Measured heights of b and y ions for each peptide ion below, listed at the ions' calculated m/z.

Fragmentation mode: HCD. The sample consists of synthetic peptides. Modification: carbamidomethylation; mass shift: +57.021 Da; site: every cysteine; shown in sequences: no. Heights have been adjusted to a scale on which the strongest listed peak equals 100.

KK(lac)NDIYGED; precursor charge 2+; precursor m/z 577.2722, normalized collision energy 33
m=134.045 h=67 y(1)
m=263.087 h=17 y(2)
m=320.109 h=37 y(3)
m=329.218 h=41 b(2)
m=443.261 h=17 b(3)
m=483.172 h=23 y(4)
m=558.288 h=92 b(4)
m=671.372 h=100 b(5)
m=834.436 h=47 b(6)
m=891.457 h=67 b(7)
m=1020.500 h=17 b(8)

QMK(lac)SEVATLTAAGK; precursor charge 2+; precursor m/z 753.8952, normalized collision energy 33
m=147.113 h=30 y(1)
m=204.134 h=43 y(2)
m=260.106 h=25 b(2)
m=275.171 h=47 y(3)
m=346.208 h=44 y(4)
m=447.256 h=47 y(5)
m=460.222 h=35 b(3)
m=560.340 h=21 y(6)
m=661.388 h=27 y(7)
m=732.425 h=73 y(8)
m=831.493 h=52 y(9)
m=846.403 h=4 b(7)
m=960.536 h=36 y(10)
m=1047.568 h=100 y(11)
m=1247.684 h=37 y(12)

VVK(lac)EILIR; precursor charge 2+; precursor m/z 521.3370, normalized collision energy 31
m=175.119 h=24 y(1)
m=199.144 h=22 b(2)
m=288.203 h=10 y(2)
m=399.260 h=11 b(3)
m=401.287 h=13 y(3)
m=422.269 h=26 y(6)++
m=471.803 h=26 y(7)++
m=514.371 h=23 y(4)
m=528.303 h=3 b(4)
m=643.414 h=56 y(5)
m=754.471 h=1 b(6)
m=843.530 h=100 y(6)
m=942.598 h=14 y(7)